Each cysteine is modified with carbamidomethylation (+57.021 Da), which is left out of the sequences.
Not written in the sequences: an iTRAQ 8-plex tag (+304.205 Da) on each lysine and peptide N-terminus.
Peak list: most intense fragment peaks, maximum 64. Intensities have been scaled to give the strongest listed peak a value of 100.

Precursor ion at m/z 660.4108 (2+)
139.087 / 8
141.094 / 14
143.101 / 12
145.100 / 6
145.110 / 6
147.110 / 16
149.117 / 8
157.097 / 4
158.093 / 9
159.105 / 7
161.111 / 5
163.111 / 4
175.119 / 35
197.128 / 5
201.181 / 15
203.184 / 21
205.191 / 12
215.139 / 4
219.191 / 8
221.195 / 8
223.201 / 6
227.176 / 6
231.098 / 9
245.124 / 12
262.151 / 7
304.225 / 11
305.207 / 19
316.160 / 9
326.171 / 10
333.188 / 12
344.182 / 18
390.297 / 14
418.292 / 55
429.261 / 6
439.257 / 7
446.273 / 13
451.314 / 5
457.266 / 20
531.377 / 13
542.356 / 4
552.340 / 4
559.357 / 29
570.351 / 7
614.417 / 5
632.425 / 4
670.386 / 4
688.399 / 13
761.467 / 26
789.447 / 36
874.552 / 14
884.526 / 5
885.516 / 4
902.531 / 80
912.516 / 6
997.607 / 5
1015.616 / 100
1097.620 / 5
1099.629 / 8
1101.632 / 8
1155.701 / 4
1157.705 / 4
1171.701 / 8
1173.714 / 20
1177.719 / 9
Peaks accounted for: 158.093 = y1-NH3, 175.119 = y1, 197.128 = int LT-H2O, 215.139 = int LT, 227.176 = int II, 231.098 = int TE, 245.124 = y2-NH3, 262.151 = y2, 316.160 = y3-NH3, 326.171 = int LTE-H2O, 333.188 = y3, 344.182 = int LTE, 418.292 = b1, 446.273 = y4, 457.266 = int LTEI, 531.377 = b2, 559.357 = y5, 614.417 = b3-H2O, 632.425 = b3, 670.386 = y6-H2O, 688.399 = y6, 761.467 = b4, 789.447 = y7, 874.552 = b5, 884.526 = y8-H2O, 902.531 = y8
Top hit: ILTEIIASR
ID confidence: confident, 99%
Theoretical neutral mass: 1318.8127 Da | Precursor mass error: -4.3 ppm | Cleavages seen: 8 of 8 | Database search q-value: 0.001 | Precursor neutral mass: 1318.807 Da

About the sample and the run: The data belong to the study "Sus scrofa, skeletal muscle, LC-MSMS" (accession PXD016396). Organism: Sus scrofa domesticus. Protease used: trypsin. Instrument: Orbitrap Fusion; fragmentation: HCD.